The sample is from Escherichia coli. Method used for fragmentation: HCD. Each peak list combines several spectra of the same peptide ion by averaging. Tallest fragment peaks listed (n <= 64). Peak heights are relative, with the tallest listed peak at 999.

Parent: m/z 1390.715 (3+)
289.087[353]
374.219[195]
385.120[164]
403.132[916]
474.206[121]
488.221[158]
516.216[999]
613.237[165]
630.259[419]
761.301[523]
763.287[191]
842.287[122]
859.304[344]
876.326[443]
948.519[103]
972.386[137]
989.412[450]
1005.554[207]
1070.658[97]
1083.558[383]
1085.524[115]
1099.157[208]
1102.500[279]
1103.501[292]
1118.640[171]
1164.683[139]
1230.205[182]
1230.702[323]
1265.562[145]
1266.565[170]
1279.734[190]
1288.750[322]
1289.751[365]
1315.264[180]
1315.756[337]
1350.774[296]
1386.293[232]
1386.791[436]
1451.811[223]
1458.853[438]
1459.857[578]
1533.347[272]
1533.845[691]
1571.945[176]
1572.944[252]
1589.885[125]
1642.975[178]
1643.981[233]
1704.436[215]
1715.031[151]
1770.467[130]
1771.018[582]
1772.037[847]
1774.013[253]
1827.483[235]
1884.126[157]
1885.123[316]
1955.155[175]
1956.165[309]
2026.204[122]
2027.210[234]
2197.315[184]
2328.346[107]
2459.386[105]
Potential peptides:
#1 MENLNMDLLYM(+15.99)AAAVM(+15.99)MGLAAIGAAIGIGILGGKFLEGAAR, probability 20%
#2 MENLNMDLLYM(+15.99)AAAVMM(+15.99)GLAAIGAAIGIGILGGKFLEGAAR, probability 20%
#3 MENLNM(+15.99)DLLYM(+15.99)AAAVMMGLAAIGAAIGIGILGGKFLEGAAR, probability 15%
#4 MENLNMDLLYMAAAVM(+15.99)M(+15.99)GLAAIGAAIGIGILGGKFLEGAAR, probability 15%
#5 anything else, probability 30%
Fragment annotation (top candidate):
289.087[353] "unknown"
374.219[195] "y4"
385.120[164] "unknown"
403.132[916] "unknown"
474.206[121] "unknown"
488.221[158] "b4"
516.216[999] "unknown"
613.237[165] "unknown"
630.259[419] "unknown"
761.301[523] "unknown"
763.287[191] "unknown"
842.287[122] "unknown"
859.304[344] "unknown"
876.326[443] "unknown"
948.519[103] "y9"
972.386[137] "unknown"
989.412[450] "unknown"
1005.554[207] "y10"
1070.658[97] "unknown"
1083.558[383] "unknown"
1085.524[115] "unknown"
1099.157[208] "unknown"
1102.500[279] "unknown"
1103.501[292] "unknown"
1118.640[171] "y11"
1164.683[139] "unknown"
1230.205[182] "unknown"
1230.702[323] "unknown"
1265.562[145] "unknown"
1266.565[170] "unknown"
1279.734[190] "unknown"
1288.750[322] "y13"
1289.751[365] "y13 M+1"
1315.264[180] "unknown"
1315.756[337] "unknown"
1350.774[296] "unknown"
1386.293[232] "unknown"
1386.791[436] "unknown"
1451.811[223] "unknown"
1458.853[438] "y15"
1459.857[578] "y15 M+1"
1533.347[272] "unknown"
1533.845[691] "unknown"
1571.945[176] "y16"
1572.944[252] "y16 M+1"
1589.885[125] "unknown"
1642.975[178] "y17"
1643.981[233] "y17 M+1"
1704.436[215] "unknown"
1715.031[151] "unknown"
1770.467[130] "unknown"
1771.018[582] "y19"
1772.037[847] "y19 M+1"
1774.013[253] "unknown"
1827.483[235] "unknown"
1884.126[157] "y20"
1885.123[316] "y20 M+1"
1955.155[175] "y21"
1956.165[309] "y21 M+1"
2026.204[122] "y22"
2027.210[234] "y22 M+1"
2197.315[184] "unknown"
2328.346[107] "unknown"
2459.386[105] "unknown"